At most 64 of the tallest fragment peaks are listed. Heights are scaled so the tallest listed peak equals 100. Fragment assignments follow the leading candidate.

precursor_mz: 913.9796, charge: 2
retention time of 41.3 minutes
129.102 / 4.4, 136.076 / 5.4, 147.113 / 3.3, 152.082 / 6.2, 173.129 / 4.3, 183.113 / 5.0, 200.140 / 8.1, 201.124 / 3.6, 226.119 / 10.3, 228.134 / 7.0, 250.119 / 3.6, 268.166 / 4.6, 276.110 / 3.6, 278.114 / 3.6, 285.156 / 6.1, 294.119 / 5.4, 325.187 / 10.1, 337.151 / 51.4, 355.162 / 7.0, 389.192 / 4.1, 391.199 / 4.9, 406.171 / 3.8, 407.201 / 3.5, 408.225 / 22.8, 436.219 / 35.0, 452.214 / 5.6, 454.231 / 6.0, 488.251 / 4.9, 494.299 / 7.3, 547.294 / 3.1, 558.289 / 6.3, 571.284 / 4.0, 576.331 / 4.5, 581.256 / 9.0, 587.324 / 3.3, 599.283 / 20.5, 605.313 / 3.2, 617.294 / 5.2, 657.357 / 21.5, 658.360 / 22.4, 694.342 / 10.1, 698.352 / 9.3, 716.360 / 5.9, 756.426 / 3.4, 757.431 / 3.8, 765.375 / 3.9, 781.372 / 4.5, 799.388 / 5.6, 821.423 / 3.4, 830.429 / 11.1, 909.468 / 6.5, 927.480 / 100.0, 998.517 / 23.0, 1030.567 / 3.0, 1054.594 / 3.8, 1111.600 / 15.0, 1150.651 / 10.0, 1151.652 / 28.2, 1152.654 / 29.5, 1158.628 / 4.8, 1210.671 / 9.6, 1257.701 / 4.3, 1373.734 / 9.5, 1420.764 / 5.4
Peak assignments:
m/z 1030.567: y9
m/z 1158.628: y10 +Q
m/z 1257.701: y11 +V
m/z 1420.764: y12 +Y
m/z 294.119: b2 +(ac)-HN
m/z 407.201: b3 +I
m/z 276.110: b2-H2O
m/z 389.192: b3-H2O
m/z 152.082: a1
m/z 136.076: imm Y
Top hit: (ac)-HNIYVQAINYPTVPR (0.30)
Precursor neutral mass: 1825.945 Da

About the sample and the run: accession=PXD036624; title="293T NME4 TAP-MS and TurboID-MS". The sample was obtained from Homo sapiens. Sample conditions: strain: HEK293T; material: cells; treatment: bait: NME4. Enzyme: trypsin. Fragment spectra were generated by HCD and measured on Q Exactive HF.